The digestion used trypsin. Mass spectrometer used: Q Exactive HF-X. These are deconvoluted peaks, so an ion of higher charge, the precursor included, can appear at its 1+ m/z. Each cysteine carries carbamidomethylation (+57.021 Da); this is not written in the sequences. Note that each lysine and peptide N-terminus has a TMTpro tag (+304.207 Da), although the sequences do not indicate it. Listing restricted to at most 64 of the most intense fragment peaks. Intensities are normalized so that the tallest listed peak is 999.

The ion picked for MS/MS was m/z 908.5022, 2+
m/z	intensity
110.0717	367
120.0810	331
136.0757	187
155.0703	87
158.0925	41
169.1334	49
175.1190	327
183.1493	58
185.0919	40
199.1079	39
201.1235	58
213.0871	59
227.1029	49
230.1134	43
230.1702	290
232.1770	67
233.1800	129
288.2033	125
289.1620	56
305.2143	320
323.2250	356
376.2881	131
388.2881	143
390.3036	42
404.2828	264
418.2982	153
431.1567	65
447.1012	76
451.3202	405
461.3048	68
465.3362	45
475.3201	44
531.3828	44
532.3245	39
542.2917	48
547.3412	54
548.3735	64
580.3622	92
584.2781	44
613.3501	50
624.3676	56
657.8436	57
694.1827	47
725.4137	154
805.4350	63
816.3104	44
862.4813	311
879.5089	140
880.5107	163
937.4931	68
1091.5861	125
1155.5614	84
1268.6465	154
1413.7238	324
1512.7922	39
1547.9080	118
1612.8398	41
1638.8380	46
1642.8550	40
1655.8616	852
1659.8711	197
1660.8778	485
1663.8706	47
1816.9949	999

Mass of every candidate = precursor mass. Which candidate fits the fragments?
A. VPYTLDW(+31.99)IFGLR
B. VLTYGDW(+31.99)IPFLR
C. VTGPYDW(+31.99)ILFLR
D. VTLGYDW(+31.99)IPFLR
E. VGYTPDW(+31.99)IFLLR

E, that is, VGYTPDW(+31.99)IFLLR. The number of matched b and y ions is 3 for A, 4 for B, 7 for C, 4 for D and 11 for E.

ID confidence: 0.90
Matched peaks: 120.0810 -> imm F, 136.0757 -> imm Y, 158.0925 -> y1-NH3, 175.1190 -> y1, 288.2033 -> y2, 305.2143 -> cleaved tag, 376.2881 -> a1, 404.2828 -> b1, 431.1567 -> internal-PDW(+31.99), 461.3048 -> b2, 624.3676 -> b3, 725.4137 -> b4, 862.4813 -> y6-NH3, 879.5089 -> y6, 937.4931 -> b6, 1091.5861 -> y8, 1155.5614 -> b7, 1268.6465 -> b8